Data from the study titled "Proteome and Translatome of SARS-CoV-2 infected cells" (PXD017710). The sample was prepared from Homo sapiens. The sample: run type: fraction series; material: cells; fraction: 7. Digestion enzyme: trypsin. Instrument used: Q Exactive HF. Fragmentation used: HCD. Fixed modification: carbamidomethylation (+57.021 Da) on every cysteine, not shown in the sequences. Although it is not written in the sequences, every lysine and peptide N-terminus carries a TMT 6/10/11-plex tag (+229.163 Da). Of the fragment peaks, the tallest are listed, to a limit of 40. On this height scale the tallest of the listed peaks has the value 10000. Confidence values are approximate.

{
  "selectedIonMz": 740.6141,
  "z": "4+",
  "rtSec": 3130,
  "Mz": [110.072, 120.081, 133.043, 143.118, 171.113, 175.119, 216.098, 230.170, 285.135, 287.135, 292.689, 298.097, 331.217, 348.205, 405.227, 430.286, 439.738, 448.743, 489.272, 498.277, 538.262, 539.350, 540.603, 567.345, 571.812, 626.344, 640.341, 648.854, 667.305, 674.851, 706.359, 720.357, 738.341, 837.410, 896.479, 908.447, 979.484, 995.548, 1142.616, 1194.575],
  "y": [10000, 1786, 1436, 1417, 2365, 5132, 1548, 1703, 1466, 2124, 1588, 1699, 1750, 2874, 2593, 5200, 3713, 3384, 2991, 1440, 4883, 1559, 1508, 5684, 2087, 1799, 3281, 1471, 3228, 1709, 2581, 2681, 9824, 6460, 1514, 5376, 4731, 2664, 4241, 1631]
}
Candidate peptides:
1. TVHQNSVFHCPTQSQAAVAESFER, secure, 99%
Formula: C124[13C]4H196N37[15N]O41S
Theoretical neutral mass: 2958.4245 Da
Intensity explained: 91%
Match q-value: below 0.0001
Source protein: Kynurenine--oxoglutarate transaminase 1 (KYAT1, Q16773)
Stretches of unproven order: P11-Q13, S14-Q15, S21-E23
Explained peaks:
Imm-H: 110.072
y6: 738.341
y7: 837.410
b3: 567.345
y8: 908.447
b2: 430.286
y1: 175.119
y4: 538.262
y9: 979.484
b8: 1142.616
b6-H2O++: 439.738
b6++: 448.743
b9++: 640.341
y5: 667.305
b7-H2O++: 489.272
b4++: 348.205
b10++: 720.357
b7: 995.548
b5++: 405.227
int(AV): 171.113
y2-NH3: 287.135
b8++: 571.812
Imm-F: 120.081
b1: 331.217
intact tag: 230.170
int(HC): 298.097
y11: 1194.575
a3: 539.350
int(QS): 216.098
b6: 896.479
int(FH): 285.135
b7++: 498.277
Imm-C(cam): 133.043
int(AV-CO): 143.118